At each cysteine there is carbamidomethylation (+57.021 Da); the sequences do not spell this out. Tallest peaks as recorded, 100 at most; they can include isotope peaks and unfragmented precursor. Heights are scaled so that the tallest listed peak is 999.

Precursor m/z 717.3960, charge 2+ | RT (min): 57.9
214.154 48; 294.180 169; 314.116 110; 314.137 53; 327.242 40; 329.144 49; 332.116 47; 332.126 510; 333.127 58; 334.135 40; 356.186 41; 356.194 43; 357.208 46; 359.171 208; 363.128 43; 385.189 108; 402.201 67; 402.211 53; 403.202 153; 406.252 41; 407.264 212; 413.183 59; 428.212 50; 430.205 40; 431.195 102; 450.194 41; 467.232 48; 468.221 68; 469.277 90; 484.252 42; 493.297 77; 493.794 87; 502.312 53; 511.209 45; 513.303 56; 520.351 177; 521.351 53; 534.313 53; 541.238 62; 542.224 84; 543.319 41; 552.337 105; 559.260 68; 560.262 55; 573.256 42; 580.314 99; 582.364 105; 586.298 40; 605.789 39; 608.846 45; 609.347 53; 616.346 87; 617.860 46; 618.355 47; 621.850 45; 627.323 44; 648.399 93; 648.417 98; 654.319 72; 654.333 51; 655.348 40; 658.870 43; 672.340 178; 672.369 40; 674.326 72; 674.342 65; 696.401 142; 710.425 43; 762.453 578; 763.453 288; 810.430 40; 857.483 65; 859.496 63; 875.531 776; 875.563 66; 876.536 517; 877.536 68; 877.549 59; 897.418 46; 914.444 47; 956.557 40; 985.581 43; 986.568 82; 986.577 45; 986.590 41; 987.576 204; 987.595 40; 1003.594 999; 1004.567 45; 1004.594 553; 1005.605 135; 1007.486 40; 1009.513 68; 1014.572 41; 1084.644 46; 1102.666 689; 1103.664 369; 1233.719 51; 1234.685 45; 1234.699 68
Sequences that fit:
1. EAMVQLNQLLFK 99%
Molecular formula: C65H108N16O18S; Monoisotopic mass: 1432.7748 Da; Intensity explained: 67%; Bonds covered: 9 of 11; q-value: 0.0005; Observed mass: 1432.777 Da; Order not fixed by the main ion series: E1-A2, F11-K12
Peaks accounted for: y2 at 294.18; y3 at 407.26; y4 at 520.35; y5 at 648.42; y6 at 762.45; y7 at 875.53; y8 at 1003.59; y9 at 1102.67; y10 at 1233.72; b3 at 332.13; b4 at 431.20; b5 at 559.26; b6 at 672.34; b8 at 914.44; y8-NH3 at 986.57; y8-NH3^2+ at 493.79; y9-NH3^2+ at 543.32; y10-NH3^2+ at 608.85; b3-H2O at 314.12; b4-H2O at 413.18; b5-H2O at 541.24; b5-NH3 at 542.22; b6-H2O at 654.33; b8-NH3 at 897.42; b9-H2O at 1009.51; a4 at 403.20; internal QLN at 356.19; internal LNQL at 469.28; internal QLNQ at 484.25; b3 13C at 333.13; y4 13C at 521.35; y10-NH3^2+ 13C at 609.35; y6 13C at 763.45; y7 13C at 876.54; y7 13C2 at 877.54; y8 13C at 1004.59; y8 13C2 at 1005.61; y9 13C at 1103.66

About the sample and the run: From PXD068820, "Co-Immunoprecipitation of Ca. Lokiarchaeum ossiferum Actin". The sample is from Candidatus Lokiarchaeum ossiferum. Sample details: material: formaldehyde-crosslinked cell lysate; treatment: IgG beads (control); extract: immunoprecipitation, on-bead digest. Digest: trypsin. Spectra were acquired on timsTOF HT.